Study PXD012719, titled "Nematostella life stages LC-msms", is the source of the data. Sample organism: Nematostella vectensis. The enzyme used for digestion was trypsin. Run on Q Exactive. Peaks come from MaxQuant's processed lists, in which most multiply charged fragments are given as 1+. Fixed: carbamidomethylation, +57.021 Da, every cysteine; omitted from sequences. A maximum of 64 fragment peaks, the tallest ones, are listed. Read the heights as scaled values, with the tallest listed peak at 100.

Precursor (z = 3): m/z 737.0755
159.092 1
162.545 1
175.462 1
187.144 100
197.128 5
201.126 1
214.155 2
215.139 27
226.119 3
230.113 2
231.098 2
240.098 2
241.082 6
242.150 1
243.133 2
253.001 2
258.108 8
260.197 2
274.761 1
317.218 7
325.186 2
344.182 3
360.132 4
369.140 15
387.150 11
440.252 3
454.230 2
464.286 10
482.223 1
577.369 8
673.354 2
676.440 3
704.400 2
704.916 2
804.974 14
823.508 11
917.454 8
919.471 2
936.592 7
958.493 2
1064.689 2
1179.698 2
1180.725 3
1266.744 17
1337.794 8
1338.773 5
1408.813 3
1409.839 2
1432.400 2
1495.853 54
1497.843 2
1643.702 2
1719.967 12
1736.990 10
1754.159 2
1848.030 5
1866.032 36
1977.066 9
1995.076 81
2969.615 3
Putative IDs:
1. TLEEQISAASDKLFVLFGLK (prob. 99%)
PTMs: none; Formula: C102H165N23O31; Precursor error: +0.2 ppm; Cleavages seen: 17 of 19; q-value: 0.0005; Species: Nematostella vectensis
Identified fragments: 187.14 a2, 197.13 b2-H2O, 214.16 int(QI-CO), 215.14 b2, 230.11 int(SAA), 240.10 int(EQ-H2O), 242.15 int(QI), 243.13 int(LE), 258.11 int(EQ), 260.20 y2, 317.22 y3, 344.18 b3, 369.14 int(EEQ-H2O), 387.15 int(EEQ), 464.29 y4, 577.37 y5, 676.44 y6, 704.92 y13++, 804.97 y15++, 823.51 y7, 936.59 y8, 1064.69 y9, 1179.70 y10, 1266.74 y11, 1337.79 y12, 1408.81 y13, 1495.85 y14, 1719.97 y16-NH3, 1736.99 y16, 1848.03 y17-H2O, 1866.03 y17, 1977.07 y18-H2O, 1995.08 y18